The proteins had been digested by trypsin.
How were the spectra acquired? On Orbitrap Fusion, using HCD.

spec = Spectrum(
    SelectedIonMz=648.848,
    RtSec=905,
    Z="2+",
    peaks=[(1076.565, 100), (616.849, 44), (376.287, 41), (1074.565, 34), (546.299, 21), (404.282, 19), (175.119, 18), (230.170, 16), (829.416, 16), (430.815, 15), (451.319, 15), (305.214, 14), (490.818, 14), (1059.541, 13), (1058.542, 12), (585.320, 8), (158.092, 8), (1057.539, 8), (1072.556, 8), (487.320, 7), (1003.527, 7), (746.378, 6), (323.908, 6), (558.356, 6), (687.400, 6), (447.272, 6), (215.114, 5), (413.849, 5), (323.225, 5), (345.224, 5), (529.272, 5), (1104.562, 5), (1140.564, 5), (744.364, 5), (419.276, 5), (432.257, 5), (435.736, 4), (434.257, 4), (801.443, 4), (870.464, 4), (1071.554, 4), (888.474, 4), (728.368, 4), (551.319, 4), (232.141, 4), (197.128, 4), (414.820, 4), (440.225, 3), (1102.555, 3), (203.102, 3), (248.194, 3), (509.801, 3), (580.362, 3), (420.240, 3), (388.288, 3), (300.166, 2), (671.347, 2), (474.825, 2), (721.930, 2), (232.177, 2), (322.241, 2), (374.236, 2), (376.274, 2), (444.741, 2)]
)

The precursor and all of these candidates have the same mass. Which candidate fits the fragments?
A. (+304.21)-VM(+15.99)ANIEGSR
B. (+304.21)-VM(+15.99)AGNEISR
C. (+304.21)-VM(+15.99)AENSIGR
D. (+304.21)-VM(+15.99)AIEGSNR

C.

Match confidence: confident
Fragment ions: y1-NH3 (158.092), y1 (175.119), y2-NH3 (215.114), y2 (232.141), intact tag (305.214), y3 (345.224), a1 (376.287), b1 (404.282), y4 (432.257), b2-CH4SO (487.320), y5-NH3 (529.272), y5 (546.299), b2 (551.319), b3-CH4SO (558.356), p-CH4SO^2 (616.849), b4-CH4SO (687.400), y7-H2O (728.368), y7 (746.378), b5-CH4SO (801.443), y8-CH4SO (829.416), b6-CH4SO (888.474), b8-H2O (1104.562)